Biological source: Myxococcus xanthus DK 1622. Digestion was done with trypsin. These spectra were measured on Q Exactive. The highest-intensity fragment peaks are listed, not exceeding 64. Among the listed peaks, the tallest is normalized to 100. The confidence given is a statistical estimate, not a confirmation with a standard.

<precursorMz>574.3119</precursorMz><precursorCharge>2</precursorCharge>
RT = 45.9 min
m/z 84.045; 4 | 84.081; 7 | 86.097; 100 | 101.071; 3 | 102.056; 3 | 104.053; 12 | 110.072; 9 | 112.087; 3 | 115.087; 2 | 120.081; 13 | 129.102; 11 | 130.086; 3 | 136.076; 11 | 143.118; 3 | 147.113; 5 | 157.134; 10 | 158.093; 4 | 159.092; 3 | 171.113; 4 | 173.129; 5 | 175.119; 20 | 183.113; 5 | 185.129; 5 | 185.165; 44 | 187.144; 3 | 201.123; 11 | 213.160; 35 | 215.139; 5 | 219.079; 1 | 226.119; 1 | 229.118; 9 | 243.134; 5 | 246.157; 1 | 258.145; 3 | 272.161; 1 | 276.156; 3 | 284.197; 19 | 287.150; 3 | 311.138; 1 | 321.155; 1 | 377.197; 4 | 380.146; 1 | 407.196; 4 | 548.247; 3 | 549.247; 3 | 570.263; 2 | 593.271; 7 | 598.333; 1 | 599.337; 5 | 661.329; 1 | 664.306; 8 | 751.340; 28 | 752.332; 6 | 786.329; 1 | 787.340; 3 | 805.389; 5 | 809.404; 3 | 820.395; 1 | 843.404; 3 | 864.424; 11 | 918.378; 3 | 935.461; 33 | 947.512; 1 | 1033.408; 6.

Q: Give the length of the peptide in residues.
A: 11 residues in total.

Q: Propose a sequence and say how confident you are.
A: LVALSASEMAR - 99%

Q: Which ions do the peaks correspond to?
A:
m/z 84.05: imm(E-H2O)
m/z 86.10: imm(L/I)
m/z 102.06: imm(E)
m/z 104.05: imm(M)
m/z 112.09: imm(R-NH3)
m/z 143.12: VA-CO internal
m/z 157.13: AL-CO internal
m/z 158.09: y1-NH3
m/z 171.11: VA internal
m/z 173.13: LS-CO internal
m/z 175.12: y1
m/z 183.11: LS-H2O internal
m/z 185.13: AL internal
m/z 185.17: a2
m/z 201.12: LS internal
m/z 213.16: b2
m/z 246.16: y2
m/z 272.16: ALS internal
m/z 284.20: b3
m/z 377.20: y3
m/z 593.27: y5
m/z 664.31: y6
m/z 751.34: y7
m/z 864.42: y8
m/z 935.46: y9